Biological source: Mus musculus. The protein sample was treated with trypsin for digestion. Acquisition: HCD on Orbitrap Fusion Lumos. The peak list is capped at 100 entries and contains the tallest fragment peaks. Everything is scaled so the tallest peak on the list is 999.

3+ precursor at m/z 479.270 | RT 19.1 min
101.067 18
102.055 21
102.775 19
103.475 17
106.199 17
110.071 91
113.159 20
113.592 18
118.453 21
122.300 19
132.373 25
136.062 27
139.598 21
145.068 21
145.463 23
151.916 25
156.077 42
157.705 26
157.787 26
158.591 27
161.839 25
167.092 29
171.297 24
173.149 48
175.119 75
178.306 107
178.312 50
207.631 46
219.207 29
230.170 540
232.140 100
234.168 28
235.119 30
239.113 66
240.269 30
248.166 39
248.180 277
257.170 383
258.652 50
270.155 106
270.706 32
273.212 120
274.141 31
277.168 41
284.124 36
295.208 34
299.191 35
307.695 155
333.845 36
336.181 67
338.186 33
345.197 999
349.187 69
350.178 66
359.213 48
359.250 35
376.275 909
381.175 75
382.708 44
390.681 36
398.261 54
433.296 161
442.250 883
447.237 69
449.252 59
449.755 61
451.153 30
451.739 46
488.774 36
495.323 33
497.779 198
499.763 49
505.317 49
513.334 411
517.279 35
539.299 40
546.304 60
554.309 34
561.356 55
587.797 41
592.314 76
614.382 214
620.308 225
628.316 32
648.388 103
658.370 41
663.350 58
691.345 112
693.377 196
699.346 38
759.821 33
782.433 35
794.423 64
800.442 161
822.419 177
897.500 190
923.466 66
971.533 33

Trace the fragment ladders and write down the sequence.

Taking the precursor at m/z 479.270 with its charge of 3+, we get a neutral mass of 1434.788 Da.

y series read C-terminus first; origin at water plus a proton (19.018):
y1 376.275: +357.257 = K(+229.16)
y2 513.334: +137.059 = H
y3 614.382: +101.048 = T
y? 800.442: +186.060 = possibly W, or A + D, or E + G (order not shown)
y? 897.500: +97.058 = P
The whole peptide (MH+) lies 538.30 above the last y ion, matching unidentified residues

The b-ion series, read from the N-terminus, with a start of 1.007 (one proton):
b1 345.197: +344.190 = D with the terminal +229.16
b2 442.250: +97.053 = P
b3 539.299: +97.049 = P
b5 693.377: +154.078 = possibly G + P (order not shown)
b6 822.419: +129.042 = E
b7 923.466: +101.047 = T
From: last b ion; to: whole peptide (MH+ - H2O); difference: 494.32 = possibly H + K(+229.16) (order not shown)

The complement of y 800.442 lies 57.02 from b 693.377: G

Answer: the peptide is [TMT6plex]-DPPPGETHK[TMT6plex], with calculated mass 1434.787 Da.

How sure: 99%
Ion assignments:
  345.197 b1+
  376.275 y1+
  442.250 b2+
  230.170 intact tag
  513.334 y2+
  257.170 y2++
  614.382 y3+
  497.779 y7++
  693.377 b5+
  897.500 y6+
  822.419 b6+
  800.442 y5+
  307.695 y3++
  110.071 imm. H
  381.175 internal-PPGE
  349.187 internal-PPPG
  239.113 internal-TH
  923.466 b7+
  794.423 a6+
  449.755 y6++ M+1
  546.304 y8++
  449.252 y6++
  539.299 b3+
  488.774 y7-H2O++
  284.124 internal-PGE
  782.433 y5-H2O+
  359.250 y1-NH3+
  495.323 y2-H2O+
  102.055 imm. E